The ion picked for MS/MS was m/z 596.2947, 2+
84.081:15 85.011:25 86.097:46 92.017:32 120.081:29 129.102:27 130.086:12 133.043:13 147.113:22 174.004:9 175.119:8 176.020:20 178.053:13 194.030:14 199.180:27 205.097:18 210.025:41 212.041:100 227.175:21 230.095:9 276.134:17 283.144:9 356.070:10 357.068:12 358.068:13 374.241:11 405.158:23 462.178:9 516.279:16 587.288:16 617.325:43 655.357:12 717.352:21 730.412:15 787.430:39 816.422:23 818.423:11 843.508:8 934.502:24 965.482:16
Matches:
#1 C[Carbamidomethyl]PFGLGGEAGVK - near certain, 99%
PTMs: carbamidomethylation on C1
Formula: C52H82N14O16S
Theoretical neutral mass: 1190.5754 Da
Precursor mass error: -0.5 ppm
Cleavages seen: 7 of 11
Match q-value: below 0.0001
Species: Pseudomonas aeruginosa
Measured neutral mass: 1190.575 Da
Residues the ladder does not order: G6-E8, A9-V11
Fragment assignments:
  86.097 imm. L/I
  617.325 y7+
  787.430 y9+
  120.081 imm. F
  129.102 y1-H2O+
  934.502 y10+
  405.158 b3+
  147.113 y1+
  516.279 y11++
  587.288 prec-H2O++
  730.412 y8+
  84.081 imm. K-NH3
  133.043 a1+
  130.086 y1-NH3+
  374.241 y4+
  462.178 b4+
  230.095 a2+

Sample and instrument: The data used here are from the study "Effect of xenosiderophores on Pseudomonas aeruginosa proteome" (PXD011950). Sampled organism(s): Pseudomonas aeruginosa PAO1. The sample: strain: PAO1; material: cell lysate; medium: iron-starvation medium. The digesting enzyme was trypsin. Spectra were acquired on Q Exactive.